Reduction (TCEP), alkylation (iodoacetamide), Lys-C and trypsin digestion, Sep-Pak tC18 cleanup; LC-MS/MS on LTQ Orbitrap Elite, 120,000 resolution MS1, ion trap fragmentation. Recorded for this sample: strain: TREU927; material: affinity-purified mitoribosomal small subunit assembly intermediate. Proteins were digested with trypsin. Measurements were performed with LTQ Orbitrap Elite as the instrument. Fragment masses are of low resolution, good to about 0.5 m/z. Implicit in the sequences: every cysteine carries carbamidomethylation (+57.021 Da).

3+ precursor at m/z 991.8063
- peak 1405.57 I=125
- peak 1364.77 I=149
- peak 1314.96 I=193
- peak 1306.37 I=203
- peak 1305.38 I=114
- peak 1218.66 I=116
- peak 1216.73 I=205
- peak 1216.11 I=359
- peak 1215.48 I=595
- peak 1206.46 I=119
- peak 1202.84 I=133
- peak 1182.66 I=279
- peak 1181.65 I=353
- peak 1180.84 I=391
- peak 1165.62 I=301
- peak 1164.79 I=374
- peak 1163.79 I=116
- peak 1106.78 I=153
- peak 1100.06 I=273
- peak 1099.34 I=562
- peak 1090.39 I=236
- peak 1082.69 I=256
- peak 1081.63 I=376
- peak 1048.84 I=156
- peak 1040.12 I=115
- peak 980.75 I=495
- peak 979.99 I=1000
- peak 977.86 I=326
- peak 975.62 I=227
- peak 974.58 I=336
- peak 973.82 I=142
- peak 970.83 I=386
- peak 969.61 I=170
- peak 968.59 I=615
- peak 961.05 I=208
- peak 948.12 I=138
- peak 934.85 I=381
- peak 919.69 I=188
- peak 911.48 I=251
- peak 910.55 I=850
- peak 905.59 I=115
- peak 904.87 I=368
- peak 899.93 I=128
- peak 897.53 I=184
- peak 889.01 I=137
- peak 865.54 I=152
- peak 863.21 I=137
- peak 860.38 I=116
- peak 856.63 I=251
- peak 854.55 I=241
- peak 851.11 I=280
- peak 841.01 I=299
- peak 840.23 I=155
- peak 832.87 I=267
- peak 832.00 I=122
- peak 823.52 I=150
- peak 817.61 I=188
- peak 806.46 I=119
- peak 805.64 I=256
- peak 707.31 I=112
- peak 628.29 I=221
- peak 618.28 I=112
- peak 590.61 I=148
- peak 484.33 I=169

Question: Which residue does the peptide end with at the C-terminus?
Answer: K, that is, lysine.

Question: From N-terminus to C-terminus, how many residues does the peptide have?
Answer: Length: 25 residues.

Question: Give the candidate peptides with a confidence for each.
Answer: EDYHTMTEVEQMDAIVLNEQLHTVK (confidence 99%)

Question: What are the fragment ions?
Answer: 484.33: y4; 618.28: b10^2+ or a5; 628.29: b5-H2O; 805.64: b13^2+; 832.00: b14-H2O^2+; 841.01: b14^2+; 854.55: y7; 860.38: b7-H2O; 897.53: b15^2+; 910.55: y23^3+ or b23^3+; 934.85: y16^2+; 968.59: y8; 969.61: y8 M+1; 1048.84: y18^2+; 1081.63: y9; 1082.69: y9 M+1; 1099.34: y19^2+; 1163.79: y10-NH3; 1164.79: y20^2+; 1180.84: y10; 1181.65: y10 M+1; 1215.48: y21^2+; 1305.38: b22-H2O^2+; 1364.77: y12 or b23^2+

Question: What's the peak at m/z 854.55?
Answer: Peak m/z 854.55 -> y7: the last 7 residues (EQLHTVK), charge 1+.

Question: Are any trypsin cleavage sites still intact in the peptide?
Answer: It has none.

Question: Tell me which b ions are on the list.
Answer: b13, b14 and b15.

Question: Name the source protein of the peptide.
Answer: Uncharacterized protein (Tb11.18.0007, Q386T7), residues 332 to 356.